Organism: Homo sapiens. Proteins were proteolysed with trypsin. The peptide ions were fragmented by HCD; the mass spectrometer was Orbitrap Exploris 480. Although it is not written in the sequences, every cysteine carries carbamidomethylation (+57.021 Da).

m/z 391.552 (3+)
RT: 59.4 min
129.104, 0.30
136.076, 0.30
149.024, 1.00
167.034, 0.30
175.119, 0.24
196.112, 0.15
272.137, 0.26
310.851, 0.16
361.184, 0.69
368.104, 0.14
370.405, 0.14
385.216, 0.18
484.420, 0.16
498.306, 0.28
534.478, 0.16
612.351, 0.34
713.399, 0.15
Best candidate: RDILNTVADR (99%)
Matched intensity: 39%
Bond coverage: 6 of 9
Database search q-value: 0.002
Species: Homo sapiens
Neutral mass: 1171.634 Da
Residues the ladder does not order: R1-D2, A8-D9
Peak identities:
129.104, 0.30 ?
136.076, 0.30 ?
149.024, 1.00 ?
167.034, 0.30 ?
175.119, 0.24 y1
196.112, 0.15 ?
272.137, 0.26 b2
310.851, 0.16 ?
361.184, 0.69 y3
368.104, 0.14 ?
370.405, 0.14 ?
385.216, 0.18 ?
484.420, 0.16 ?
498.306, 0.28 b4
534.478, 0.16 ?
612.351, 0.34 b5
713.399, 0.15 b6